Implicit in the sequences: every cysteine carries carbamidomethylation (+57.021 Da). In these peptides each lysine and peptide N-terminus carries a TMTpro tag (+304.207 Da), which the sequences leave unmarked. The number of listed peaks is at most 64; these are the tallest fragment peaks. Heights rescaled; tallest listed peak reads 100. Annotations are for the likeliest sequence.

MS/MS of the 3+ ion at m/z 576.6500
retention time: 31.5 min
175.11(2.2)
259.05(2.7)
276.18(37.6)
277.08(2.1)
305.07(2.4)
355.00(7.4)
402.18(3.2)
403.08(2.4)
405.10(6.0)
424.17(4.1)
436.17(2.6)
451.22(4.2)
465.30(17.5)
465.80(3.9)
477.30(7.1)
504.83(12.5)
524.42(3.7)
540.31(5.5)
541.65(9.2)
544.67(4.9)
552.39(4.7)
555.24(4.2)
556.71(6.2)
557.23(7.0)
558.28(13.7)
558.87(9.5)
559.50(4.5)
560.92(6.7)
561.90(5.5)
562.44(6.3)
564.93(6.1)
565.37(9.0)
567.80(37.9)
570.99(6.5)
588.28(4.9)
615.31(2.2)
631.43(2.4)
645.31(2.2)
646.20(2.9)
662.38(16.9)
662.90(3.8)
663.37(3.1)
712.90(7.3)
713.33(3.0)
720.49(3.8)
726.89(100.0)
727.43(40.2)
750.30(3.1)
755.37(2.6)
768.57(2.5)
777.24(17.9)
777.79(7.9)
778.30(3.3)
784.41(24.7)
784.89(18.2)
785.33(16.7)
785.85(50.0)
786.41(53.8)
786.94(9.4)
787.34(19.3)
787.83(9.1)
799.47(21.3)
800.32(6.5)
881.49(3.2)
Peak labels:
175.11 → y1
276.18 → y2
405.10 → y3
631.43 → y5
799.47 → y7
477.30 → b2
645.31 → b4
465.30 → b6^2+
726.89 → b11^2+
777.24 → b12^2+
504.83 → b7-18^2+
800.32 → y7 isotope
Top hit: TAPAQRPAPEETR 0.99
Modified residues: only the fixed ones; Molecular formula: C67[13C]7H123N21[15N]2O24; Precursor error: -0.3 ppm; Share of listed intensity explained: 32%; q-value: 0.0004; From protein: Putative RNA polymerase ECF-subfamily sigma factor (KY5_7867, A0A291QN70); Protein's organism: Streptomyces formicae

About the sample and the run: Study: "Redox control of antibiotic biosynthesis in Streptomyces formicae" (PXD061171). Species sampled: Streptomyces formicae. Recorded for this sample: material: whole-cell biomass; medium: SFM agar; time: 5 days growth. Digestion enzyme: trypsin. Spectra were acquired by CID fragmentation; the instrument was Orbitrap Eclipse. Fragment masses are of low resolution, good to about 0.5 m/z.